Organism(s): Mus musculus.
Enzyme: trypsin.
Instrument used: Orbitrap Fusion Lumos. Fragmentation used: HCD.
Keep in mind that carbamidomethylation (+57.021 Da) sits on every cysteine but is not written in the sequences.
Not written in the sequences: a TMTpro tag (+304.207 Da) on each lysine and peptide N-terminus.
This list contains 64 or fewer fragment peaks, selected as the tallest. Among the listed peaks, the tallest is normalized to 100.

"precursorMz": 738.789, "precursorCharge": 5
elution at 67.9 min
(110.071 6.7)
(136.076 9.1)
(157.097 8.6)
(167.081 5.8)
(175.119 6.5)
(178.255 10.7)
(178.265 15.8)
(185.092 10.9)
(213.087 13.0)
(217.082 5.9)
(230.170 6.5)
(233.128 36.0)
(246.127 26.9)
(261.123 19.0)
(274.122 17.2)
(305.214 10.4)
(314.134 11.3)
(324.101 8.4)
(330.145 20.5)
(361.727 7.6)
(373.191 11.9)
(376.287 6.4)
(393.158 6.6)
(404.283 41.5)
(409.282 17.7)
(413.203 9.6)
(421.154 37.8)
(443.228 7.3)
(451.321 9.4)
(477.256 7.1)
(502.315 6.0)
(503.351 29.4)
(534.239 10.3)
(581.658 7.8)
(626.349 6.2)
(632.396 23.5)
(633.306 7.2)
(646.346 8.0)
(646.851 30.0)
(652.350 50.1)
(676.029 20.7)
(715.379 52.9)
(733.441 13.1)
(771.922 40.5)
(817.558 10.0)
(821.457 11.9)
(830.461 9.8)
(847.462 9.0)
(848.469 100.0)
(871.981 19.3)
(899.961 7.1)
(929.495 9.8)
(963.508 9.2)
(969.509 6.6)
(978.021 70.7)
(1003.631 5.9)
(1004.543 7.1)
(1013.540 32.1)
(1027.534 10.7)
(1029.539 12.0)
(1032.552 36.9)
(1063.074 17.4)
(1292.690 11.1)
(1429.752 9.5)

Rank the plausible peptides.
VVETDPSPYCIVAPDTVIHCEGEPIKR
ID confidence: 0.99

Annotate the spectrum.
110.07 → imm H
136.08 → imm Y
157.10 → internal PS-CO
167.08 → internal PS-H2O
175.12 → y1
185.09 → internal PS
213.09 → internal DP
217.08 → internal TD
233.13 → internal PY-CO
246.13 → internal CI-CO
261.12 → internal PY
274.12 → internal CI
305.21 → intact tag
314.13 → internal TDP
324.10 → internal YC
373.19 → internal CIV
376.29 → a1
404.28 → b1
409.28 → y4^2+
413.20 → internal PDTV
421.15 → internal PYC
477.26 → y9^3+
502.32 → y6^2+
503.35 → b2
534.24 → internal PYCI
581.66 → y12^3+
632.40 → b3
633.31 → internal PYCIV
646.85 → y8^2+
652.35 → y14^3+
676.03 → y15^3+
715.38 → y9^2+
733.44 → b4
771.92 → y10^2+
817.56 → y4
821.46 → y11^2+
830.46 → b5-H2O
848.47 → b5
871.98 → y12^2+
929.50 → y13^2+
969.51 → y14-NH3^2+
978.02 → y14^2+
1003.63 → y6
1004.54 → y15-H2O^2+
1013.54 → y15^2+
1032.55 → b7
1063.07 → y16^2+
1429.75 → y9

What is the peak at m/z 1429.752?
Peak m/z 1429.752 -> y9: the last 9 residues (HCEGEPIKR), charge 1+.